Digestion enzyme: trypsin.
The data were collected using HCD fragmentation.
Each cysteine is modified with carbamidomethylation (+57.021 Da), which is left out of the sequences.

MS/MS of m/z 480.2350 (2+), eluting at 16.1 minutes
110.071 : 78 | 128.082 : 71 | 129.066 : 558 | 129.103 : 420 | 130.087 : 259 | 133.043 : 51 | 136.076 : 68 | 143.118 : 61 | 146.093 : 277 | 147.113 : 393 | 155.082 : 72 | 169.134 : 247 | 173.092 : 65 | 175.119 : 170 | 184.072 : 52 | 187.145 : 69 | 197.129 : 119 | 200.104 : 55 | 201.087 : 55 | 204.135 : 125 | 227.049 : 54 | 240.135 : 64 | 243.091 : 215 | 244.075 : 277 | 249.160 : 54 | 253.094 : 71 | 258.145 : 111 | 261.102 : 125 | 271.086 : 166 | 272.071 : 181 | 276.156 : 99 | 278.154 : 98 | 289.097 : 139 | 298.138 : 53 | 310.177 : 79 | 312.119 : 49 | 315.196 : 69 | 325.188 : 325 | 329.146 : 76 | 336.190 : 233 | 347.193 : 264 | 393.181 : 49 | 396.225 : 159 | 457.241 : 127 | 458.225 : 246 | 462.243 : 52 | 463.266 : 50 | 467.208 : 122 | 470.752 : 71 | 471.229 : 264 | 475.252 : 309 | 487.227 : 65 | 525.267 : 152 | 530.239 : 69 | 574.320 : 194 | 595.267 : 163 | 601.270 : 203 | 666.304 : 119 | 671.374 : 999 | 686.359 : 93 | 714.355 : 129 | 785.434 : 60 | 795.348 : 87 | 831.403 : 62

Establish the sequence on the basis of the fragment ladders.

Converting the precursor at m/z 480.2350 (2+) to neutral mass gives 958.455 Da.

y series, C-terminal end first, starting from the mass of water plus a proton (19.018):
y1 147.113: +128.095 = K
y2 276.156: +129.043 = E
y3 347.193: +71.037 = A
y4 475.252: +128.059 = Q
y5 574.320: +99.068 = V
y6 671.374: +97.054 = P
y7 831.403: +160.029 = C(+57.02)
MH+ - last y ion: 128.06 = Q

Sequence matched: QCPVQAEK (theoretical mass 958.454 Da).

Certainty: near certain
Assignments: y1 147.113, y2 276.156, y3 347.193, y4 475.252, y5 574.320, y6 671.374, y6^2 336.190, y7 831.403, b2 289.097, y1-18 129.103, y1-17 130.087, y2-18 258.145, y4-18 457.241, y4-17 458.225, b2-18 271.086, b2-17 272.071, b4-18 467.208, b5-18 595.267, b6-18 666.304, b7-18 795.348, a2 261.102, p-18^2 471.229, internal PV-28 169.134, internal AE-28 173.092, internal PV 197.129, internal QA 200.104, internal AE 201.087, internal PVQ 325.188, internal QAE 329.146, internal PVQA 396.225, internal PVQAE 525.267, imm. C(cam) 133.043